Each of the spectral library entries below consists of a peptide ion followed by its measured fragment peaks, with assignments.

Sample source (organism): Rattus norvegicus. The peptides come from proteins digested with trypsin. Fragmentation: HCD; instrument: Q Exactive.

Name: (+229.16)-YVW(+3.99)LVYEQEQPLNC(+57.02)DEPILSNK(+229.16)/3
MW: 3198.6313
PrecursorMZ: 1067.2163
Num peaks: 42
101.071 24 imm(Q)
102.911 30
119.816 27
136.075 80 imm(Y)
147.410 34
178.222 336
178.232 999
183.149 124 int(PL-CO)
211.144 64 int(PL)
230.170 477 cleaved tag
240.096 46 int(EQ-H2O)
258.108 77 int(EQ)
265.119 59
296.150 42
301.010 54
325.186 59 int(PLN)
337.549 39
376.275 342 y1
393.233 153 b1
464.304 41 a2
475.346 47
492.302 183 b2
509.330 210
513.357 46
577.351 285 y3
611.272 50
645.254 50
682.375 423 b3
690.435 268 y4
746.491 74
767.465 54 a4
795.460 434 b4
894.521 339 b5
900.571 329 y6
907.434 202
962.575 65
1020.646 46
1144.643 52 y8
1186.635 71 b7
1218.567 48
1274.800 61
1678.825 51
P(correct): 90%